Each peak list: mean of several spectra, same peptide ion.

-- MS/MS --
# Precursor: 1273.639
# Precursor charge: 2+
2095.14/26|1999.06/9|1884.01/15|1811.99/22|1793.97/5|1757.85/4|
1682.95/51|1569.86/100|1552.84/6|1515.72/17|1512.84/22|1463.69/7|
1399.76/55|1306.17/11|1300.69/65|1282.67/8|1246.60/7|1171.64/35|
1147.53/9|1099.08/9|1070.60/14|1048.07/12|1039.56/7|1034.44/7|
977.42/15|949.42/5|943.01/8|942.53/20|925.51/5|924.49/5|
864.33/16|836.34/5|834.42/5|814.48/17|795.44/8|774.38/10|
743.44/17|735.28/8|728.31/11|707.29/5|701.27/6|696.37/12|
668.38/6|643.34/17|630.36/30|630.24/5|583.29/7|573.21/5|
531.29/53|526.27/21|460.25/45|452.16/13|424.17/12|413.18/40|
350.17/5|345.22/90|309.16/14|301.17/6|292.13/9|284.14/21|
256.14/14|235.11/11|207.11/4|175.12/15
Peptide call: YAGC(cam)PWELGLVETQQALVAN(deam)GLR (high, 99%)
Mods: carbamidomethylation on C4 and deamidation on N20 | Calculated mass: 2545.2635 Da | Protein: Glutamate synthase [NADPH] large chain (gltB, P09831) | Location: 1040-1062 | Species: Escherichia coli | Stretches of unproven order: Y1-A2, P5-W6, G21-L22
Fragment matches:
175.12  y1
345.22  y3
460.25  y4
531.29  y5
630.36  y6
743.44  y7
814.48  y8
942.53  y9
1070.60  y10
1171.64  y11
1300.69  y12
1399.76  y13
1512.84  y14
1569.86  y15
1682.95  y16
1811.99  y17
2095.14  y19
1048.07  y19(2+)
235.11  b2
292.13  b3
452.16  b4
864.33  b7
977.42  b8
1034.44  b9
1147.53  b10
1246.60  b11
925.51  y9-17
1282.67  y12-18
1552.84  y15-17
1793.97  y17-18
207.11  a2
424.17  a4
836.34  a7
949.42  a8
256.14  int PW-28
284.14  int PW
413.18  int PWE
526.27  int PWEL
573.21  int C(cam)PWE
583.29  int PWELG
696.37  int PWELGL

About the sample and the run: Source species: Escherichia coli. Fragmentation | HCD.